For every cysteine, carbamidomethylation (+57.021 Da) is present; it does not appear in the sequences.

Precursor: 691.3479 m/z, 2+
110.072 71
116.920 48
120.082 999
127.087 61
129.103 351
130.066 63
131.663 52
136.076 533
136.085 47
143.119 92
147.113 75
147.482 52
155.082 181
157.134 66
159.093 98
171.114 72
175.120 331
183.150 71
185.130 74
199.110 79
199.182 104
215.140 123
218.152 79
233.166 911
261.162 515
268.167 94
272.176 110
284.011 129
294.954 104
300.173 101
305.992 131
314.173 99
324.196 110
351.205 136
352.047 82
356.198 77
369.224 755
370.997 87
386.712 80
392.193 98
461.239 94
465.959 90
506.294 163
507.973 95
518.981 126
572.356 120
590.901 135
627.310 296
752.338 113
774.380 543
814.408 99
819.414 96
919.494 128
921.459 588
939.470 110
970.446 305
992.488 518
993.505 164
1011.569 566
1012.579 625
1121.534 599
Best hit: FLEAFFEEPPR
Probability: 0.99
Modifications: none | Formula: C67H92N14O18 | Share of listed intensity explained: 49% | Backbone bonds with an ion: 8 of 10 | Measured neutral mass: 1380.681 Da | Residues whose order the peaks leave open: F1-L2
Annotation: 175.120 y(1) | 272.176 y(2) | 369.224 y(3) | 627.310 y(5) | 774.380 y(6) | 921.459 y(7) | 992.488 y(8) | 1121.534 y(9) | 261.162 b(2) | 461.239 b(4) | 233.166 a(2) | 314.173 internal LEA | 120.082 immonium F

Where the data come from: Organism(s): Homo sapiens. The peptides result from digestion with trypsin. Peptides were fragmented with HCD.